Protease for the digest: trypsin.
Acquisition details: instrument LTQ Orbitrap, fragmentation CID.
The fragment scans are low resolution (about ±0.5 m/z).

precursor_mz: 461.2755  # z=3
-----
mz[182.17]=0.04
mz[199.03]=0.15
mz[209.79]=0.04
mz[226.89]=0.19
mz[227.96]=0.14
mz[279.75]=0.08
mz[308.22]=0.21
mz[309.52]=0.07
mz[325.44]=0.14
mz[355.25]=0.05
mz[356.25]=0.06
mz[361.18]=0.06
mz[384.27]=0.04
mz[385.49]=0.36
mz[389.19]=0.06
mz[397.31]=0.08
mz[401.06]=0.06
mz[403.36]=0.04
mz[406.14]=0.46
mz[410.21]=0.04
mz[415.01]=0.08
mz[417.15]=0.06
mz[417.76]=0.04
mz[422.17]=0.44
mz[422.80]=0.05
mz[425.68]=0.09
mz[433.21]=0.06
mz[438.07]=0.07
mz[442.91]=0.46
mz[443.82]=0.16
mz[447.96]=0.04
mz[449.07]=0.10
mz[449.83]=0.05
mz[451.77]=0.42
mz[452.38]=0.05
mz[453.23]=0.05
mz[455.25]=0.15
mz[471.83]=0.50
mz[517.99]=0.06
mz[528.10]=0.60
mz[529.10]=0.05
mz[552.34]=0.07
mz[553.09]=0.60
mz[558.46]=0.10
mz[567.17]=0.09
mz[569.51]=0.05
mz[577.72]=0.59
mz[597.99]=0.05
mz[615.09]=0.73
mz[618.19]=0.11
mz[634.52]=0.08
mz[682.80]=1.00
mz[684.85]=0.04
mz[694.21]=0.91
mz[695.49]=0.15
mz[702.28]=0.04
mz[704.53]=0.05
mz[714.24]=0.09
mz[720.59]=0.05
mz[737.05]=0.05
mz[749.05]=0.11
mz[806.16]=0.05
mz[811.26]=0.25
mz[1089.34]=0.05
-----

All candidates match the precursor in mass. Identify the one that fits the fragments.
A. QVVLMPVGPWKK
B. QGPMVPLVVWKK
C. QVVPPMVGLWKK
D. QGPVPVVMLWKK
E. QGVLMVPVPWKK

Option: A; peptide: QVVLMPVGPWKK.

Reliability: near certain, 99%
Fragment assignments: 279.75 y4 2+, 308.22 y5 2+, 325.44 b6-H2O 2+, 384.27 b7 2+, 385.49 y10 3+, 406.14 y7 2+, 422.17 b4-H2O, 455.25 parent-H2O 3+, 471.83 y8 2+, 528.10 y9 2+, 553.09 b5-H2O, 558.46 y4, 577.72 y10 2+, 615.09 y5, 618.19 b11 2+, 714.24 y6, 811.26 y7